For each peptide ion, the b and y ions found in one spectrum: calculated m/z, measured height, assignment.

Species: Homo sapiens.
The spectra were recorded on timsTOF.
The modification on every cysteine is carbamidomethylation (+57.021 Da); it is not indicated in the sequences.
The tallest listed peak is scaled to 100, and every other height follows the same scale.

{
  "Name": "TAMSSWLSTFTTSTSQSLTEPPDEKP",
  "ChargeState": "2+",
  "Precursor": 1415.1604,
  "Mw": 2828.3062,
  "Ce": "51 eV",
  "peak_mz": [682.341, 811.383, 912.431, 1428.685, 1112.508, 777.360, 1327.638],
  "int": [100, 55, 36, 35, 31, 26, 26],
  "ion": ["y6", "y7", "y8", "y13", "b10", "b7", "y12"]
}

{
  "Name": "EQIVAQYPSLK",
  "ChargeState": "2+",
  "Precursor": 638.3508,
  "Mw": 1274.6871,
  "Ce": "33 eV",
  "peak_mz": [444.282, 607.345, 735.404, 905.509, 806.441, 258.108, 470.261, 371.193, 1129.589, 1018.593, 1146.652, 347.229, 1016.505, 832.420],
  "int": [100, 39, 38, 36, 33, 32, 29, 27, 22, 21, 19, 16, 15, 11],
  "ion": ["y4", "y5", "y6", "y8", "y7", "b2", "b4", "b3", "b10", "y9", "y10", "y3", "b9", "b7"]
}

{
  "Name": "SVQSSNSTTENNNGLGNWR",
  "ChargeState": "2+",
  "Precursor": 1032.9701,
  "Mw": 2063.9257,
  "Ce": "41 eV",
  "peak_mz": [315.166, 816.411, 1044.497, 532.263, 603.273, 645.347, 930.454],
  "int": [100, 86, 75, 53, 51, 45, 34],
  "ion": ["b3", "y7", "y9", "y4", "b6", "y5", "y8"]
}

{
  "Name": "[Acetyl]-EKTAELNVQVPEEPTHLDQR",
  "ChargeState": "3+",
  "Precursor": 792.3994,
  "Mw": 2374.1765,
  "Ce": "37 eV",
  "peak_mz": [401.203, 562.770, 626.333, 660.831, 472.240, 601.283, 831.416, 528.272, 769.395, 300.155, 611.297, 854.425, 866.448, 1055.537, 714.367],
  "int": [100, 52, 52, 42, 34, 32, 32, 31, 31, 28, 27, 26, 24, 18, 16],
  "ion": ["b3", "y9^2", "b11^2", "y11^2", "b4", "b5", "y14^2", "b9^2", "y6", "b2", "y10^2", "b15^2", "y7", "b9", "b6"]
}

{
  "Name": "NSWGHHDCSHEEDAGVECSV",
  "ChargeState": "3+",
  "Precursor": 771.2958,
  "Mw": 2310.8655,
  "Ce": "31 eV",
  "peak_mz": [674.250, 1054.385, 609.728, 909.848, 494.192, 831.803, 974.369, 365.149, 1055.903, 1097.901],
  "int": [100, 87, 73, 67, 55, 44, 42, 34, 27, 26],
  "ion": ["b11^2", "b18^2", "b10^2", "b16^2", "y4", "b14^2", "b17^2", "y3", "y18^2", "b19^2"]
}

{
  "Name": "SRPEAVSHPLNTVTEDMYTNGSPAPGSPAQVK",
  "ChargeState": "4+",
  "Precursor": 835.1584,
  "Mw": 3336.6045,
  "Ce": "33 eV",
  "peak_mz": [392.222, 932.947, 537.788, 432.720, 476.267, 1065.002, 686.383, 783.436, 864.432, 745.392, 951.526, 445.277, 519.783, 1038.558, 542.330, 1014.478, 1122.024],
  "int": [100, 88, 65, 62, 59, 59, 57, 55, 43, 40, 39, 38, 36, 29, 25, 24, 20],
  "ion": ["y8^2", "b17^2", "b10^2", "b8^2", "y10^2", "b19^2", "y7", "y8", "b8", "b14^2", "y10", "y4", "y11^2", "y11", "y5", "b18^2", "b20^2"]
}

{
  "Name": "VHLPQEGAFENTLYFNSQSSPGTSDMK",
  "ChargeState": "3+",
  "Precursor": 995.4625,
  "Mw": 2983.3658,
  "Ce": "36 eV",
  "peak_mz": [368.171, 873.928, 735.334, 278.153, 1238.532, 774.835, 480.212, 938.923, 1125.527, 619.770, 1082.011, 822.366, 1037.457, 662.320, 800.394, 909.398, 1222.585, 1124.489, 832.431, 1548.663, 575.330, 1385.600],
  "int": [100, 75, 71, 70, 59, 57, 54, 54, 53, 46, 42, 39, 39, 39, 37, 33, 33, 30, 27, 27, 20, 19],
  "ion": ["y7^2", "b15^2", "y7", "y2", "y12", "y14^2", "y4", "y17^2", "b20^2", "y12^2", "b19^2", "y8", "y10", "b12^2", "b14^2", "y9", "b11", "y11", "b8", "y14", "b5", "y13"]
}